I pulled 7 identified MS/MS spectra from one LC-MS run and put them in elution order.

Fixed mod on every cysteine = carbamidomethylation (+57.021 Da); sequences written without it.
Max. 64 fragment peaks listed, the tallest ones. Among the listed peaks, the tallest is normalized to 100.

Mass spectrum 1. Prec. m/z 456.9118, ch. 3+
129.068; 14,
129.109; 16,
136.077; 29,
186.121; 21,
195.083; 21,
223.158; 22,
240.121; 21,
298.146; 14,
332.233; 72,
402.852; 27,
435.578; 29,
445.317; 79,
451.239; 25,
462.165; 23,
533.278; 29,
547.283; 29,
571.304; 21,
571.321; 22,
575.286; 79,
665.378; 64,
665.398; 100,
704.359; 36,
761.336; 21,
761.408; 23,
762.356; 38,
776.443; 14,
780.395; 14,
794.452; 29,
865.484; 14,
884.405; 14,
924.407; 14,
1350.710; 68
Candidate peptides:
1) M[Oxidation]KEVAEGYLGKK - 99%
Precursor mass error: +1.2 ppm
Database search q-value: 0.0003
Peak identities: y6 (665.40); y4 (445.32); b5 (575.29); y3 (332.23); y7 (794.45); imm(Y) (136.08); prec-CH4SO+++ (435.58); prec-NH3+++ (451.24); y4++ (223.16); b7 (761.34); y7-H2O (776.44); y8 (865.48); b8 (924.41)

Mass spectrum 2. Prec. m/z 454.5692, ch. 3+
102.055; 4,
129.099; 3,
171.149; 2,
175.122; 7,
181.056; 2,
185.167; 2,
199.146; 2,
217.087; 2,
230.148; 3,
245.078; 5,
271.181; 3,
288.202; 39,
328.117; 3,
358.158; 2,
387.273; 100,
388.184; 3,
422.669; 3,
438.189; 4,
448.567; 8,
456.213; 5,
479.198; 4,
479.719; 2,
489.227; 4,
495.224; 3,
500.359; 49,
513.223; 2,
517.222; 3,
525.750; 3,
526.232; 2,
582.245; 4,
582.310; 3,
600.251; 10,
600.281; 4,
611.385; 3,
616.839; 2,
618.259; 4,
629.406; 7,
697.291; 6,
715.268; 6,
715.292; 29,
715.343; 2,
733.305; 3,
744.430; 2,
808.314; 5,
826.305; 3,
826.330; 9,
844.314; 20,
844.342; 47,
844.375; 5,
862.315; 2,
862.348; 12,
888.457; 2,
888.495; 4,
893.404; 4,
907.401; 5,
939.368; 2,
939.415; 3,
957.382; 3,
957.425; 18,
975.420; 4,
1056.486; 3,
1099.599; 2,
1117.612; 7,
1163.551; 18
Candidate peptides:
1) EDTKGSDELVLR - 99%
Precursor mass error: +1.7 ppm
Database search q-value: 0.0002
Peak identities: y3 (387.27); y4 (500.36); b8-H2O (844.34); y2 (288.20); b7-H2O (715.29); b9-H2O (957.43); b8 (862.35); b6-H2O (600.25); prec-H2O+++ (448.57); y10 (1117.61); y1 (175.12); y5 (629.41); b4-H2O (456.21); b2 (245.08); a1 (102.06); b9 (975.42); y8 (888.50); y5-H2O (611.39); y2-NH3 (271.18); int. KGSD (388.18); b8-H2O++ (422.67); b3-H2O (328.12); b7 (733.31); b10-H2O (1056.49); y11++ (616.84); y10-H2O (1099.60); y6 (744.43); a2 (217.09); b5-H2O (513.22)

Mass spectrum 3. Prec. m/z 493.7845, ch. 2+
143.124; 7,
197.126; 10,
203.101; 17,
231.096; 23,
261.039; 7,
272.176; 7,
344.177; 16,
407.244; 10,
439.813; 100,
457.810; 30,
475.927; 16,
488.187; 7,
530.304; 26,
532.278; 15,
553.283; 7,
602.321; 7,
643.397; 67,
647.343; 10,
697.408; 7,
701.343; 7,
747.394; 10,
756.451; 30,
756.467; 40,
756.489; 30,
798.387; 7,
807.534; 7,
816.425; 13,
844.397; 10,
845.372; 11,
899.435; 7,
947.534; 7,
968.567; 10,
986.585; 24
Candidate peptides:
1) TELINQLR - 90%
Precursor mass error: -1.2 ppm
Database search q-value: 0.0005
Peak identities: y5 (643.40); y6 (756.47); y4 (530.30); b2 (231.10); a2 (203.10); b3 (344.18)

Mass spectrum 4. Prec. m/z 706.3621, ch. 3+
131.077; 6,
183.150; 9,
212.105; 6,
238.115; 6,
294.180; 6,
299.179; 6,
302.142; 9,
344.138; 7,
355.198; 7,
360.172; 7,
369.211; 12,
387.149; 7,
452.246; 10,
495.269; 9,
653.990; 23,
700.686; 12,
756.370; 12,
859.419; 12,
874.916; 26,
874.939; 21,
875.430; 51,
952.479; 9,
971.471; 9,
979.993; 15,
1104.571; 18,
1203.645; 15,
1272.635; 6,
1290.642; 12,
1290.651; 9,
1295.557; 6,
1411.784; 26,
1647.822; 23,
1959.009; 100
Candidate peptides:
1) ASPLTEEVSVDIDDGKISNK - 90%
Precursor mass error: +5.1 ppm
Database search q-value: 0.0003
Peak identities: y18 (1959.01); y15 (1647.82); y16++ (874.94); y10 (1104.57); y11 (1203.65); y18++ (979.99); y8-NH3 (859.42); prec-NH3+++ (700.69); b4 (369.21); b5-H2O (452.25); y12 (1290.65); y9++ (495.27); y18-NH3++ (971.47); b3-H2O (238.12); y12-H2O (1272.64)

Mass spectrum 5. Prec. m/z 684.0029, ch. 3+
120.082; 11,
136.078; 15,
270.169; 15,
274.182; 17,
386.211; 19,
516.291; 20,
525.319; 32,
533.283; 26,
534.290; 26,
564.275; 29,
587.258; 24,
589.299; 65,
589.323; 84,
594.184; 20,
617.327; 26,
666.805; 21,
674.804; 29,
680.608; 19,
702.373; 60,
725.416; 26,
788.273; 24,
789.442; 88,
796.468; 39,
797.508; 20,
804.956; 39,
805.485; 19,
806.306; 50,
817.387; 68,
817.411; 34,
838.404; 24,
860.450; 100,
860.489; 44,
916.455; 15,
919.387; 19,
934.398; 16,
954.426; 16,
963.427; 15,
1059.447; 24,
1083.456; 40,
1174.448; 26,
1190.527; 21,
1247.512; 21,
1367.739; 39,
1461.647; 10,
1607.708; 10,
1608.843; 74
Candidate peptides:
1) NRGNM[Oxidation]CGIASLASLPM[Oxidation]VAR - 90%
Precursor mass error: -2.4 ppm
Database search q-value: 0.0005
Peak identities: y8 (860.45); y7 (789.44); y5 (589.32); b7 (806.31); y8-CH4SO (796.47); b13++ (674.80); b11-NH3++ (587.26); b10-H2O (1059.45); b11 (1190.53); y7-H2O++ (386.21); b8 (919.39); b2++ (136.08)

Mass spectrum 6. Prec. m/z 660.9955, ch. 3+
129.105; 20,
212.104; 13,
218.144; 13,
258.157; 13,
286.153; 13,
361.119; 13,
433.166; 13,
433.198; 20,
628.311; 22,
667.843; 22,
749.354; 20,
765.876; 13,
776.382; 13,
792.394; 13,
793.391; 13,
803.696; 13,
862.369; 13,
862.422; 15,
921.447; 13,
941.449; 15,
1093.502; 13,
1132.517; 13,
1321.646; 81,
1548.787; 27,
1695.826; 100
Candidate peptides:
1) VWM[Oxidation]LTGDKLETAECIAK - 90%
Precursor mass error: -2.5 ppm
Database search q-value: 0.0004
Peak identities: y15 (1695.83); y14 (1548.79); y12++ (667.84); b3 (433.20); y16++ (941.45); a2 (258.16); b2 (286.15); int. AEC (361.12); y7 (792.39); y7 isotope (793.39); y8 (921.45)

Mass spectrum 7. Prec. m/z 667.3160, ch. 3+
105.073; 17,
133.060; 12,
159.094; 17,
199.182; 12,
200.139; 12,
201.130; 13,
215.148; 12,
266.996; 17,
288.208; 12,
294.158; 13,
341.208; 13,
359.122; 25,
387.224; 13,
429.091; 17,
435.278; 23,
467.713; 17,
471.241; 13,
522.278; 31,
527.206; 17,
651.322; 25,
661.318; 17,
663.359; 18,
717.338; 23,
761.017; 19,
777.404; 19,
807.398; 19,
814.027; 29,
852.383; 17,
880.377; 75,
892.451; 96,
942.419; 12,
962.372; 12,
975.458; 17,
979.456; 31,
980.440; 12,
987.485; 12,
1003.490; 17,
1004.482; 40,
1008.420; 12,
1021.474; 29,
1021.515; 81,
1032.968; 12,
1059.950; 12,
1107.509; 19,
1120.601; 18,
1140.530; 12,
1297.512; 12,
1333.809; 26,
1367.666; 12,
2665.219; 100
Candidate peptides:
1) GHVLDEDNVEDNDIFLR - 90%
Precursor mass error: -1.1 ppm
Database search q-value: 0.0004
Peak identities: y7 (892.45); y8 (1021.52); b8 (880.38); y8-NH3 (1004.48); b5 (522.28); b9 (979.46); int. EDN (359.12); b6 (651.32); y3 (435.28); prec-H2O+++ (661.32); y8-H2O (1003.49); b3 (294.16); y2 (288.21)

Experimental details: Source organism: Fasciola hepatica. The study characterises the protein cargo of extracellular vesicles released in vitro by adult Fasciola hepatica and isolated by a gravity flow dialysis method, comparing it with vesicles from differential centrifugation, and tests their immunomodulatory effects on murine dendritic cells. The deposited data are a shotgun proteomics identification of the gravity-flow vesicles. Recorded for this sample: material: extracellular vesicles from excretory-secretory products; time: adult stage, 5 h culture; extract: gravity flow dialysis isolation. Proteolytic enzyme: trypsin.